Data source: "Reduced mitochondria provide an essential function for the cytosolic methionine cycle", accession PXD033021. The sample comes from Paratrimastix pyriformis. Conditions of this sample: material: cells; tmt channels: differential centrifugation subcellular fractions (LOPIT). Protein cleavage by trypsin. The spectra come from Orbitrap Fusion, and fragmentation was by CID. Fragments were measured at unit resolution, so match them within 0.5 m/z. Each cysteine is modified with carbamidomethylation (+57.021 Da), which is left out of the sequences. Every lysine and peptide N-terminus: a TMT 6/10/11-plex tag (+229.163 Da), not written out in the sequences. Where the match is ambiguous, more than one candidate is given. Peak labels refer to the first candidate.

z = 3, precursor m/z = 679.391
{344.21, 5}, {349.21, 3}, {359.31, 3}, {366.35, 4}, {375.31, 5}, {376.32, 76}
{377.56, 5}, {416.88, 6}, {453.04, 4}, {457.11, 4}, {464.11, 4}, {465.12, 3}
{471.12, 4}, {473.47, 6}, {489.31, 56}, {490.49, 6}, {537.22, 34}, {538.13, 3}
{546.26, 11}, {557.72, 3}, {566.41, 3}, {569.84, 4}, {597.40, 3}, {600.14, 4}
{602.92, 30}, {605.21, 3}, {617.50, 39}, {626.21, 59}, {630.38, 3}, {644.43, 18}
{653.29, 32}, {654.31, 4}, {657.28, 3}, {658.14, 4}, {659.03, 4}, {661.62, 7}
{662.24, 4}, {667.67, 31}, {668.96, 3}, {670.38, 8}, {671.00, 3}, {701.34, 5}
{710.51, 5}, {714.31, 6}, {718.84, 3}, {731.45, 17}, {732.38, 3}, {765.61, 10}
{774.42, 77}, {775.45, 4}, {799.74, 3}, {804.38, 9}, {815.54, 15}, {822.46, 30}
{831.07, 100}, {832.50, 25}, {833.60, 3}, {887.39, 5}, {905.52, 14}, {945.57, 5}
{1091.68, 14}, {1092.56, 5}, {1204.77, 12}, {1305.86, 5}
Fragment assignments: y1-NH3 = 359.31, y1 = 376.32, y2 = 489.31, y2 M+1 = 490.49, b8-H2O++ = 537.22, b8++ = 546.26, y7++ = 566.41, b9++ = 602.92, y3 = 617.50, b10-H2O++ = 644.43, b10++ = 653.29, b5 = 657.28, y10++ = 718.84, y4 = 731.45, y4 M+1 = 732.38, b12-H2O++ = 765.61, b12++ = 774.42, b6 = 804.38, y5-NH3 = 815.54, b13++ = 831.07, y5 = 832.50, y5 M+1 = 833.60, b7 = 905.52, y6 = 945.57, b8 = 1091.68, b8 M+1 = 1092.56, b9 = 1204.77, b10 = 1305.86
Peptide matches: {"GLAEGFTWLTNQLK": "secure, 99%"}
Theoretical neutral mass: 2035.1508 Da; Matched intensity: 71%; Bond coverage: 10 of 13; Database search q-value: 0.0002; Stretches of unproven order: G1-E4